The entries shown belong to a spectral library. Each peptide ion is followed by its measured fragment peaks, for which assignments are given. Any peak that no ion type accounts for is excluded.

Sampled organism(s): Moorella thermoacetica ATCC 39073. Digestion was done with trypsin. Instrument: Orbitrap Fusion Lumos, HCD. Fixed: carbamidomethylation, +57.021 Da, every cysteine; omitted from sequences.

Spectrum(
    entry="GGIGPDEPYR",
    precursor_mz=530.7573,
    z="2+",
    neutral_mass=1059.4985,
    peak_mz=np.array([127.087,136.076,143.118,155.081,171.113,175.119,200.140,210.124,213.087,228.135,257.161,270.108,285.156,338.185,342.129,379.676,388.682,399.149,408.188,417.192,418.208,435.235,473.738,521.751,546.268,564.278,661.296,679.305,759.326,776.357,815.365,816.348,833.378,946.470]),
    i=np.array([7.2,1.8,2.4,4.8,1.9,6.7,1.8,4.0,3.8,6.8,5.5,7.4,7.0,1.4,2.5,2.8,39.4,4.4,3.2,18.3,4.2,38.0,2.4,12.0,5.0,35.9,1.7,27.4,1.9,56.4,1.8,3.7,100.0,1.8]),
    assignment=["int(GP-CO)","imm(Y)","int(GI-CO)","int(GP)","int(GI)","y1","a3","b3-H2O","int(PD)","b3","a4","int(GPD)","b4","y2","int(PDE)","y6-H2O++","y6++","int(GPDE)","y7-H2O++","y7++","y3-NH3","y3","y8++","prec-H2O++","y4-H2O","y4","y5-H2O","y5","y6-NH3","y6","y7-H2O","y7-NH3","y7","y8"]
)
Posterior probability: 0.99

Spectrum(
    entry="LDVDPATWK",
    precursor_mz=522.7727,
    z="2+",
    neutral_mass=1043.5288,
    peak_mz=np.array([129.103,130.086,147.113,187.108,201.124,215.102,229.118,270.146,301.669,333.193,434.241,505.279,584.321,602.330,717.358,816.425,931.451]),
    i=np.array([8.1,4.3,9.3,11.2,29.4,8.3,38.0,5.3,8.1,14.9,11.2,4.0,8.5,100.0,27.9,36.2,39.4]),
    assignment=["y1-H2O","y1-NH3","y1","int(DV-CO)","a2","int(DV)","b2","int(PAT)","y5++","y2","y3","y4","y5-H2O","y5","y6","y7","y8"]
)
Posterior probability: 0.99